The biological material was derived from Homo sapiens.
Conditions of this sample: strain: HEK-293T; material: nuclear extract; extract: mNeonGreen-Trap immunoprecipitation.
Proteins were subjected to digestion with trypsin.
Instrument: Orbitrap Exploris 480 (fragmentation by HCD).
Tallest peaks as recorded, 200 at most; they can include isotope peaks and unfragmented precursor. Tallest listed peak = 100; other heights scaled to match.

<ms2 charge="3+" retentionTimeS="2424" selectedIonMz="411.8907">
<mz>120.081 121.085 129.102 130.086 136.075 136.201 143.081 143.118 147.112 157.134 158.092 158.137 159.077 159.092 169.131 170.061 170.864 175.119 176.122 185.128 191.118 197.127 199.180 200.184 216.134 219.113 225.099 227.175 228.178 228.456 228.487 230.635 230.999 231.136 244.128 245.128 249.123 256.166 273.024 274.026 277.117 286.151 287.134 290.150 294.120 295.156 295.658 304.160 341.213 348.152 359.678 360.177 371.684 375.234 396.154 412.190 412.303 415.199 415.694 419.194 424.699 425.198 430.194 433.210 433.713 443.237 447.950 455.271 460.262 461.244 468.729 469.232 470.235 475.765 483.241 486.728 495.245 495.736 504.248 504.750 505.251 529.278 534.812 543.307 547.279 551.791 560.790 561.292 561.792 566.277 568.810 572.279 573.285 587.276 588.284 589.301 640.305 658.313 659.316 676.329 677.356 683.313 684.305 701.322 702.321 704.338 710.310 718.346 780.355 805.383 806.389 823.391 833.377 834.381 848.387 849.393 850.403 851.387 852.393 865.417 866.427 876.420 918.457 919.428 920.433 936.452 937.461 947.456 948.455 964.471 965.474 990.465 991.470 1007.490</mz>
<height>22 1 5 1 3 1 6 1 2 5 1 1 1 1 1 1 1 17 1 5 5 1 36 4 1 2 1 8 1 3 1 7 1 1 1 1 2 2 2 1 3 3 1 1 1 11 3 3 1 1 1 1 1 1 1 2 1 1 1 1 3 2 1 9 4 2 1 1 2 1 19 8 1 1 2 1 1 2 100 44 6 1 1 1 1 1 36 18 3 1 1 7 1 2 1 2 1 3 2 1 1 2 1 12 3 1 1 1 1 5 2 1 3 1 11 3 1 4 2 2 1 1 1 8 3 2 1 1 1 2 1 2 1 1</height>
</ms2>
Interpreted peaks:
- y8 2+, 504.25
- y8 2+ iso1, 504.75
- a2, 199.18
- y9 2+, 560.79
- imm. F, 120.08
- y7 2+, 468.73
- y9 2+ iso1, 561.29
- y1, 175.12
- y5-NH3, 701.32
- y4 2+, 295.16
- y6-NH3, 848.39
- y6 2+, 433.21
- y7-NH3, 919.43
- y7 2+ iso1, 469.23
- b2, 227.18
- y4-NH3, 572.28
- y3 2+, 230.64
- y8 2+ iso2, 505.25
- internal AA, 143.08
- internal LA, 185.13
- internal AF-CO, 191.12
- internal LA-CO, 157.13
- y6 2+ iso1, 433.71
- a2 iso1, 200.18
- y6-NH3 iso1, 849.39
- y6-NH3 2+, 424.70
- y5-NH3 iso1, 702.32
- y2, 304.16
- y4 2+ iso1, 295.66
- y7-NH3 iso1, 920.43
- y2-H2O, 286.15
- y9 2+ iso2, 561.79
- internal FE, 277.12
- internal AF, 219.11
- internal FE-CO, 249.12
- y3-NH3, 443.24
- y8-NH3, 990.47
- y6-NH3 2+ iso1, 425.20
- y8-NH3 2+, 495.74
- y3, 460.26
- y6, 865.42
- internal LAA, 256.17
- y4, 589.30
- y7, 936.45
- y5, 718.35
- y4-NH3 iso1, 573.29
- y5 2+, 359.68
- internal AAF, 290.15
- y1-NH3, 158.09
- imm. F iso1, 121.09
- internal AAFE, 419.19
- y1 iso1, 176.12
- y8-H2O 2+, 495.25
- y6 iso1, 866.43
- y8-NH3 iso1, 991.47
- y6-NH3 iso2, 850.40
- b2 iso1, 228.18
- y7 iso1, 937.46
- y8, 1007.49
- y9-H2O 2+, 551.79
- internal AFE, 348.15
- y5 2+ iso1, 360.18
- y3 2+ iso1, 231.14
- y2-NH3, 287.13
- internal LA-CO iso1, 158.14
Putative peptide: LLAAFEERER, 99%
Mods: none | Precursor mass error: -0.9 ppm | Explained intensity: 84% | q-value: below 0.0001 | Protein match: Chromobox protein homolog 8 (CBX8, Q9HC52) | Residues: 53-62 | Taxon: Homo sapiens